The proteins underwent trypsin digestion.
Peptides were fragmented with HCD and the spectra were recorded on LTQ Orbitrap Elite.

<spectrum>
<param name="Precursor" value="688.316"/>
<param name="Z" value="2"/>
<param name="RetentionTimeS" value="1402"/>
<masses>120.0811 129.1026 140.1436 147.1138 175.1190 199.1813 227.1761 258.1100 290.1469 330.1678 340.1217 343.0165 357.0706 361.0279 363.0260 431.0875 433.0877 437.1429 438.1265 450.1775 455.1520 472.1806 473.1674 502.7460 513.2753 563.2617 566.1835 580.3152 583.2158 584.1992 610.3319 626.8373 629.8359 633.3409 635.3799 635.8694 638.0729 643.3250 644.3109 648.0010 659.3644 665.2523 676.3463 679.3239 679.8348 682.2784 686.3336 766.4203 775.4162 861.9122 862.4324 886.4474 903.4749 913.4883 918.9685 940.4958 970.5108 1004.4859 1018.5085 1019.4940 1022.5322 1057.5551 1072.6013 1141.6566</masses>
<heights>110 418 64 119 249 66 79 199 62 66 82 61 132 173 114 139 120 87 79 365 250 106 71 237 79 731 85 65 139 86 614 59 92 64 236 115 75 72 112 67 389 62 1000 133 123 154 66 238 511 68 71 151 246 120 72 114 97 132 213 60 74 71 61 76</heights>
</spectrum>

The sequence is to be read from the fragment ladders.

The precursor, m/z 688.316 with charge state 2+, has neutral mass 1374.617 Da.

y ions, from the C-terminus, starting at water plus a proton (19.018):
y1 175.1190: +156.1012 = R
y2 290.1469: +115.0279 = D
y3 450.1775: +160.0306 = C(+57.02)
y4 563.2617: +113.0842 = L/I
y5 676.3463: +113.0846 = L/I
y6 775.4162: +99.0699 = V
y7 903.4749: +128.0587 = Q
y8 1018.5085: +115.0336 = D
Remaining mass between the last y ion and MH+: 357.12 = a stretch of undetermined residues

Partial sequence: <gap 357.12>DQVLLC(cam)DR. I and L are not distinguished.

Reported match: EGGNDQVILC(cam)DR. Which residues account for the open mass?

- EGGN: calculated 357.128, observed 357.12
Peptide mass: 1374.620 Da (calculated).

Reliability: 0.99
Assignments: 676.35 y_5, 563.26 y_4, 775.42 y_6, 450.18 y_3, 455.15 b_5-H2O, 175.12 y_1, 903.47 y_7, 1018.51 y_8, 682.28 b_7-H2O, 886.45 y_7-NH3, 583.22 b_6-H2O, 584.20 b_6-NH3, 227.18 int. IL, 473.17 b_5, 199.18 int. IL-CO, 290.15 y_2